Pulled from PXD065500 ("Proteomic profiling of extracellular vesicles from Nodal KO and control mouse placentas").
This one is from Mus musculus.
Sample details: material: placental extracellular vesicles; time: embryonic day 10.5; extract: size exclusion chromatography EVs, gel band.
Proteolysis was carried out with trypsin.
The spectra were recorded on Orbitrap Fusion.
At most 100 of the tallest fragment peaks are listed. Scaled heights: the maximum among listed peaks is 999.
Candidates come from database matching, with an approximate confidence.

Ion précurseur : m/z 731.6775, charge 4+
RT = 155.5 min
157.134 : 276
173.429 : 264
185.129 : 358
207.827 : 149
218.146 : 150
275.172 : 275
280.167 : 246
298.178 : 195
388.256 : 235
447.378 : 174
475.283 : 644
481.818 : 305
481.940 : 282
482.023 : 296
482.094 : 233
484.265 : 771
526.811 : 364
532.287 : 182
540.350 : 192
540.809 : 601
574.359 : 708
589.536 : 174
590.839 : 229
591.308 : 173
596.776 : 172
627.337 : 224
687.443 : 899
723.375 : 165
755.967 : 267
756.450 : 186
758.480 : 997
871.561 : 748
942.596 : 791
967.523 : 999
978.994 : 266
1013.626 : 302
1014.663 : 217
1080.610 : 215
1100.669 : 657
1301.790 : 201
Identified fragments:
157.134 a2
185.129 b2
218.146 y2
275.172 y3
280.167 int(SPL-H2O)
298.178 int(SPL)
388.256 y4
475.283 y5
484.265 b9++
532.287 b10-NH3++
540.350 b5
540.809 b10++
574.359 y6
687.443 y7
755.967 y16++
758.480 y8
871.561 y9
942.596 y10
967.523 b9
1013.626 y11
1080.610 b10
1100.669 y12
Match: LALKNPDTNIVFSPLSISAALALVSLGAK
Posterior probability: 70%
Could also be: LALKNPDTNIVFSPLSISAALAIVSLGAK, probability 25%
Precursor neutral mass: 2922.681 Da